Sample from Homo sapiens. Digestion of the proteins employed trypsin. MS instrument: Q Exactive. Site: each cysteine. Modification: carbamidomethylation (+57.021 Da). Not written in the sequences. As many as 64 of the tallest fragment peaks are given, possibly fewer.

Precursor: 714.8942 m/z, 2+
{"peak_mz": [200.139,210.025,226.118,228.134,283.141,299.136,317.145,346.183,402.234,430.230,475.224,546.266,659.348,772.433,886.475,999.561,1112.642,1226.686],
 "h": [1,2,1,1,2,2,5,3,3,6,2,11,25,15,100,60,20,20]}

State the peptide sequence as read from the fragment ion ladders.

Neutral mass 1427.774 Da (precursor m/z 714.8942, 2+).

y ladder, starting at 19.018 for water plus a proton, read from the C-terminus:
y 346.183: +327.165 = unidentified residues
y 475.224: +129.041 = E
y 546.266: +71.042 = A
y 659.348: +113.082 = L/I
y 772.433: +113.085 = L/I
y 886.475: +114.042 = N
y 999.561: +113.086 = L/I
y 1112.642: +113.081 = L/I
y 1226.686: +114.044 = N
Subtract the last y ion from the whole peptide (MH+): 202.10 = possibly A + M, or T + T (order not shown)

In the b series, reading runs from the N-terminus and begins at a proton (1.007):
b 317.145: +316.138 = possibly C(+57.02) + R (order not shown)
b 430.230: +113.085 = L/I

Sequence with mass gaps: {202.10}NLLNLLAE{327.165}. Any L could be I.

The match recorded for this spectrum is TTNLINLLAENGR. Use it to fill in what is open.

Gap 202.10 -> TT (202.095)
Gap 327.165 -> NGR (327.166)
The peptide's calculated mass is 1427.773 Da.

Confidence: near certain, 99%
Ion assignments: 346.183 (y3); 475.224 (y4); 546.266 (y5); 659.348 (y6); 772.433 (y7); 886.475 (y8); 999.561 (y9); 1112.642 (y10); 1226.686 (y11); 317.145 (b3); 430.230 (b4); 299.136 (b3-H2O); 402.234 (a4); 200.139 (internal NL-CO); 228.134 (internal NL)